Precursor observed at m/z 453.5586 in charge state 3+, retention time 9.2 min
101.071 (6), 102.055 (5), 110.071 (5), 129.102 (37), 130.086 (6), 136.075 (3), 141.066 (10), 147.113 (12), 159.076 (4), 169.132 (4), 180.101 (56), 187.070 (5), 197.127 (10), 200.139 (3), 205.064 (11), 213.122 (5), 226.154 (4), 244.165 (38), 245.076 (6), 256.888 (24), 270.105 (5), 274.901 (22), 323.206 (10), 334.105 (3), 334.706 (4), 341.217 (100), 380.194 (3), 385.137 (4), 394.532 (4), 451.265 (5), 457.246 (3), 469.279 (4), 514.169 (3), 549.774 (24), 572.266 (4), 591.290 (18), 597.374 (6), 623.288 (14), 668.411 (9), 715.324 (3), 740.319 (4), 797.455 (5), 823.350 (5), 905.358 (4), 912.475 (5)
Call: IM[Oxidation]GEDEAKQPPK
Confidence: near certain
Mods: oxidation on M2 | Elemental formula: C57H95N15O21S | Intensity explained: 68% | Protein match: Prefoldin subunit 2 (LOC108700410, A0A1L8F506) | Protein's organism: Xenopus laevis | Measured neutral mass: 1357.654 Da | Order not shown by the fragments: G3-E4
Labelled peaks: 147.113 y1, 244.165 y2, 341.217 y3, 469.279 y4, 597.374 y5, 668.411 y6, 334.706 y6++, 797.455 y7, 912.475 y8, 549.774 y10++, 623.288 y11++, 129.102 y1-H2O, 130.086 y1-NH3, 226.154 y2-H2O, 323.206 y3-H2O, 451.265 y4-H2O, 591.290 y11-CH4SO++, 197.127 b2-CH4SO, 159.076 int. GE-CO, 187.070 int. GE, 200.139 int. AK, 205.064 int. M[Oxidation]G, 245.076 int. ED, 334.105 int. M[Oxidation]GE, 101.071 imm Q, 102.055 imm E

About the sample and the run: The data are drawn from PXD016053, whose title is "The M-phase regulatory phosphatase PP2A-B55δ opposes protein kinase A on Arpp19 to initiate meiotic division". Derived from Xenopus laevis. The peptides result from digestion with trypsin. The measurements were made on Q Exactive Plus.